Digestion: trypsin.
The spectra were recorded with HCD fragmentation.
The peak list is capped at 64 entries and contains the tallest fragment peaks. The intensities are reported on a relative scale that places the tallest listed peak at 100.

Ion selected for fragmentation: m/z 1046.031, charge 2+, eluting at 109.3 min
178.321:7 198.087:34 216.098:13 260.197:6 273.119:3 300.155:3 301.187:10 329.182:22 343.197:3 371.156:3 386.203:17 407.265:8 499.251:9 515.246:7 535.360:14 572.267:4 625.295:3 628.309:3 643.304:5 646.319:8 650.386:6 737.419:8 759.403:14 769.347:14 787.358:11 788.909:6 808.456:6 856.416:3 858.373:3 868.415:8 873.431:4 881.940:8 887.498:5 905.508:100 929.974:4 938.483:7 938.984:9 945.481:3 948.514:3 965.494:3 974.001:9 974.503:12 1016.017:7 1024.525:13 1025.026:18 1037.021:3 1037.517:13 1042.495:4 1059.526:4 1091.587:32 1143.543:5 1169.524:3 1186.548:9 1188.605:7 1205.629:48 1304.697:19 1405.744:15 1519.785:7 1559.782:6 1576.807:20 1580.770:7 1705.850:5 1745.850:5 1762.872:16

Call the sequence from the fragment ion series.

With a charge of 2+, the precursor at m/z 1046.031 amounts to 2090.047 Da as a neutral molecule.

y series, C-terminal end first, starting from the mass of water plus a proton (19.018):
y2 260.197: +241.179 = a gap that may be K + L/I (this step gives no order)
y3 407.265: +147.068 = F
y4 535.360: +128.095 = K
y5 650.386: +115.026 = D
y6 737.419: +87.033 = S
y7 808.456: +71.037 = A
y8 905.508: +97.052 = P
y9 1091.587: +186.079 = W
y10 1205.629: +114.042 = N
y11 1304.697: +99.068 = V
y12 1405.744: +101.047 = T
y13 1519.785: +114.041 = N
y14 1576.807: +57.022 = G
y15 1705.850: +129.043 = E
y16 1762.872: +57.022 = G
Subtract the last y ion from the whole peptide (MH+): 328.18 = a gap, not read here

b ions: N-terminus first, starting mass one proton (1.007):
b2 216.098: +215.091 = a gap that may be N + T, or Q + S (this step gives no order)
b3 329.182: +113.084 = L/I
b4 386.203: +57.021 = G
b5 515.246: +129.043 = E
b6 572.267: +57.021 = G
b8 787.358: +215.091 = a gap that may be N + T, or Q + S (this step gives no order)
b 1186.548: +399.190 = a gap, not read here

These singly charged ions give only part of the sequence: {215.091}LGEGNTVNWPASDKF{241.179}. L stands for leucine or isoleucine, which have the same mass.

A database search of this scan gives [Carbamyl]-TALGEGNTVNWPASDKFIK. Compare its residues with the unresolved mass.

[Carbamyl]-TA accounts for the 215.091 gap (calc. 215.091).
IK accounts for the 241.179 gap (calc. 241.179).
The whole peptide comes to 2090.043 Da, against 2090.047 measured.

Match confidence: probable, 85%
Explained peaks: {"y2": 260.197, "y3": 407.265, "y4": 535.360, "y5": 650.386, "y6": 737.419, "y7": 808.456, "y8": 905.508, "y9": 1091.587, "y10": 1205.629, "y11": 1304.697, "y12": 1405.744, "y13": 1519.785, "y14": 1576.807, "y14^2+": 788.909, "y15": 1705.850, "y16": 1762.872, "y16^2+": 881.940, "y17^2+": 938.483, "y18^2+": 974.001, "b2": 216.098, "b3": 329.182, "b4": 386.203, "b5": 515.246, "b6": 572.267, "b8": 787.358, "b11": 1186.548, "y8-H2O": 887.498, "y10-NH3": 1188.605, "y14-NH3": 1559.782, "y16-NH3": 1745.850, "y16-NH3^2+": 873.431, "y17-NH3^2+": 929.974, "y18-NH3^2+": 965.494, "b2-H2O": 198.087, "b8-H2O": 769.347, "b9-H2O": 868.415, "b11-NH3": 1169.524, "a3": 301.187, "precursor-H2O^2+": 1037.021, "precursor-NH3^2+": 1037.517, "internal-GNT": 273.119, "internal-LGE": 300.155, "internal-PASD": 371.156, "internal-PASDK": 499.251, "internal-PASDKF": 646.319, "y17^2+ 13C": 938.984, "y18^2+ 13C": 974.503}